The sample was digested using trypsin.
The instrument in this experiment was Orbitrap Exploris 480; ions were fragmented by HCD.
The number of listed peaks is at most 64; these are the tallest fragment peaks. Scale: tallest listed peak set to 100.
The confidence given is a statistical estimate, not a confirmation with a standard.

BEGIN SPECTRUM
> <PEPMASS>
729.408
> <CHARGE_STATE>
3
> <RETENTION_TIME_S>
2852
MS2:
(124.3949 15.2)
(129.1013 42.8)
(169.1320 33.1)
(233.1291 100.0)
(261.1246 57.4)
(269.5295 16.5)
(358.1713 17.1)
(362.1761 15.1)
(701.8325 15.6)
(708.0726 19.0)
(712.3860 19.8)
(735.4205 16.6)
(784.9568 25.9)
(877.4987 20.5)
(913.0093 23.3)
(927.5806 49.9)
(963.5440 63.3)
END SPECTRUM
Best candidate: M(ox)LTANAVDLGEKPSVLSAILK
ID confidence: strong, 90%
Alternative assignments: none close
Matched intensity: 82%
Fragment annotation:
| m/z | ion |
|---|---|
| 129.1013 | y1-H2O |
| 233.1291 | a2 |
| 261.1246 | b2 |
| 358.1713 | internal-TANA |
| 362.1761 | b3 |
| 708.0726 | parent-CH4SO+++ |
| 735.4205 | y14++ |
| 784.9568 | y15++ |
| 877.4987 | y17++ |
| 913.0093 | y18++ |
| 927.5806 | y9 |
| 963.5440 | y19++ |